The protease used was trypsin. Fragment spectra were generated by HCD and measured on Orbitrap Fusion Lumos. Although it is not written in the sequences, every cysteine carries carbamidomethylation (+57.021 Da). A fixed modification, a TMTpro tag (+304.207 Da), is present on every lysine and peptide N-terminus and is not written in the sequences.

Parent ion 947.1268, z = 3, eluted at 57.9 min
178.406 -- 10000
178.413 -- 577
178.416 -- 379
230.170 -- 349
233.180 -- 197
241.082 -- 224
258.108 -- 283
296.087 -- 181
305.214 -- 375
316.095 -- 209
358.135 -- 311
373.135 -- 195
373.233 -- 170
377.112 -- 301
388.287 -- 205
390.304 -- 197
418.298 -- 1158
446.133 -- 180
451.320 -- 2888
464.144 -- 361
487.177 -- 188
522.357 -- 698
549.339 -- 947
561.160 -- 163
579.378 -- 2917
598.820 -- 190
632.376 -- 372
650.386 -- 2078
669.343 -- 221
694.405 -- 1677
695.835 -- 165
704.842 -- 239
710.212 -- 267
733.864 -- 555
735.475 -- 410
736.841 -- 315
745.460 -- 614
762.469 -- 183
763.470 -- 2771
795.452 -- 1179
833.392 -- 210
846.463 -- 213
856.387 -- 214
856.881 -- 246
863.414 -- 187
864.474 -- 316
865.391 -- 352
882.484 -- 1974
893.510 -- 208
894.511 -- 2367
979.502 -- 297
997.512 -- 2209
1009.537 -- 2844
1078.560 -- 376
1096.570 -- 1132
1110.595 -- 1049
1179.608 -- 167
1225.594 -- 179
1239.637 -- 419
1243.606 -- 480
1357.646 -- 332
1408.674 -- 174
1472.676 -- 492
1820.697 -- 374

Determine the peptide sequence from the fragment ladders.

Precursor neutral mass is 2838.359 Da (m/z 947.1268, charge state 3+).

The y-ion series, read from the C-terminus, with a start of 19.018 (water plus a proton):
y1 451.320: +432.302 = K(+304.21)
y2 522.357: +71.037 = A
y3 579.378: +57.021 = G
y4 694.405: +115.027 = D
y5 795.452: +101.047 = T
y6 882.484: +87.032 = S
y7 997.512: +115.028 = D
y8 1110.595: +113.083 = L/I
y9 1239.637: +129.042 = E
What is left from the last y ion to MH+: 1599.73 = a gap, left open

b ladder from the N-terminus, baseline proton = 1.007:
b1 418.298: +417.291 = L/I with the terminal +304.21
b2 549.339: +131.041 = M
b3 650.386: +101.047 = T
b4 763.470: +113.084 = L/I
b5 894.511: +131.041 = M
b6 1009.537: +115.026 = D
b7 1096.570: +87.033 = S
b8 1243.606: +147.036 = M(+15.99)
b9 1357.646: +114.040 = N
b10 1472.676: +115.030 = D

Between the cleavages of b 1472.676 and y 1239.637, by the precursor mass: 128.06 = Q

The matched peptide is LMTIMDSM[Oxidation]NDQELDSTDGAK, calculated mass 2838.358 Da. The mass differences alone cannot distinguish L from I.

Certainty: very strong, 99%
Labelled peaks: 579.378 [y3], 451.320 [y1], 1009.537 [b6], 763.470 [b4], 894.511 [b5], 997.512 [y7], 650.386 [b3], 882.484 [y6], 694.405 [y4], 795.452 [y5], 418.298 [b1], 1096.570 [b7], 1110.595 [y8], 549.339 [b2], 522.357 [y2], 745.460 [b4-H2O], 1472.676 [b10], 1243.606 [b8], 1239.637 [y9], 735.475 [a4], 1078.560 [b7-H2O], 305.214 [tag ion], 632.376 [b3-H2O], 464.144 [DSM[Oxidation]N internal], 1357.646 [b9], 864.474 [y6-H2O], 358.135 [NDQ internal], 377.112 [M[Oxidation]ND internal], 979.502 [y7-H2O], 258.108 [QE internal], 390.304 [a1], 373.135 [DQE internal], 487.177 [NDQE internal], 1225.594 [b8-H2O], 1408.674 [b10-CH4SO], 1179.608 [b8-CH4SO]